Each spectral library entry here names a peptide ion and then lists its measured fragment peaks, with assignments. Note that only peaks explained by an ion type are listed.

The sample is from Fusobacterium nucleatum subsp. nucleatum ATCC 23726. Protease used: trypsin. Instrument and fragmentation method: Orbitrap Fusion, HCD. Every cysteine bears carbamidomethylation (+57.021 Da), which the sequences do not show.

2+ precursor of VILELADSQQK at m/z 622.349
129.1024 / 100.00 = y(1)-H2O
130.0865 / 22.22 = y(1)-NH3
147.1130 / 36.52 = y(1)
185.1652 / 81.35 = a(2)
213.1602 / 50.63 = b(2)
257.1615 / 8.89 = y(2)-H2O
258.1454 / 15.38 = y(2)-NH3
275.1721 / 10.40 = y(2)
326.2446 / 8.33 = b(3)
356.2190 / 11.38 = int. ILE
490.2632 / 28.42 = y(4)
605.2904 / 21.36 = y(5)
676.3271 / 30.62 = y(6)
789.4123 / 34.42 = y(7)
918.4545 / 19.78 = y(8)
1031.5377 / 30.25 = y(9)
Match confidence: 0.99

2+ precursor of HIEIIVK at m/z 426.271
110.0713 / 94.97 = imm(H)
129.1023 / 78.27 = y(1)-H2O
130.0863 / 69.14 = y(1)-NH3
147.1129 / 84.86 = y(1)
199.1805 / 4.48 = int. II-CO
215.1391 / 10.37 = int. IE-CO
223.1556 / 84.81 = a(2)
227.1757 / 4.74 = int. II
243.1342 / 48.46 = int. IE
246.1815 / 25.56 = y(2)
251.1506 / 68.02 = b(2)
338.2072 / 3.65 = int. IEI-H2O
356.2184 / 31.20 = int. IEI
359.2655 / 4.65 = y(3)
362.1827 / 62.94 = b(3)-H2O
380.1934 / 73.19 = b(3)
465.2826 / 26.15 = a(4)
493.2775 / 100.00 = b(4)
578.3663 / 12.08 = a(5)
601.3923 / 3.86 = y(5)
606.3616 / 16.48 = b(5)
Match confidence: 0.99

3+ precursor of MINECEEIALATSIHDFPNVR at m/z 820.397
175.1192 / 11.12 = y(1)
185.1288 / 7.03 = int. IA
201.1238 / 8.53 = int. SI
216.0984 / 9.84 = int. NE-CO
217.1374 / 100.00 = a(2)
226.0827 / 9.77 = int. NE-H2O
228.1348 / 8.84 = int. IN
244.0934 / 19.09 = int. NE
245.1325 / 19.46 = b(2)
259.0931 / 9.27 = int. EE
272.0707 / 7.93 = int. EC-H2O
290.0814 / 14.87 = int. EC
359.1759 / 14.38 = b(3)
401.1141 / 7.84 = int. ECE-H2O
404.1247 / 12.05 = int. NEC
419.1245 / 27.78 = int. ECE
442.7237 / 12.51 = y(7)++
485.2847 / 29.47 = y(4)
488.2187 / 5.65 = b(4)
532.2092 / 5.81 = int. CEEI
533.1678 / 4.89 = int. NECE
593.3065 / 6.13 = y(10)++
628.8249 / 8.81 = y(11)++
632.3536 / 77.98 = y(5)
685.3676 / 8.40 = y(12)++
720.8864 / 14.48 = y(13)++
747.3812 / 27.76 = y(6)
777.4296 / 8.72 = y(14)++
884.4407 / 45.04 = y(7)
997.5245 / 14.11 = y(8)
1084.5573 / 28.37 = y(9)
1185.6041 / 39.70 = y(10)
1238.6343 / 6.02 = y(11)-H2O
1256.6417 / 46.31 = y(11)
1369.7268 / 26.20 = y(12)
1440.7638 / 31.76 = y(13)
1553.8490 / 7.09 = y(14)
Match confidence: 0.99

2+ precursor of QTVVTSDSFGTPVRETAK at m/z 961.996
169.1337 / 15.36 = int. PV-CO
197.1287 / 25.17 = int. PV
201.1237 / 26.58 = y(2)-NH3
212.1032 / 53.31 = b(2)-H2O
213.0871 / 12.54 = b(2)-NH3
230.1138 / 68.26 = b(2)
311.1720 / 68.83 = b(3)-H2O
312.1556 / 12.20 = b(3)-NH3
329.1826 / 42.48 = b(3)
410.2403 / 16.84 = b(4)-H2O
411.2242 / 16.65 = b(4)-NH3
428.2507 / 16.86 = b(4)
604.3438 / 12.22 = y(5)
748.3726 / 15.30 = y(14)++
800.4636 / 62.25 = y(7)
901.5120 / 16.86 = y(8)
958.5322 / 51.56 = y(9)
1105.6014 / 26.63 = y(10)
1192.6317 / 91.58 = y(11)
1307.6644 / 32.71 = y(12)
1394.6910 / 58.75 = y(13)
1477.7257 / 15.28 = y(14)-H2O
1495.7389 / 100.00 = y(14)
1594.8058 / 45.53 = y(15)
1693.8763 / 15.10 = y(16)
Match confidence: 0.99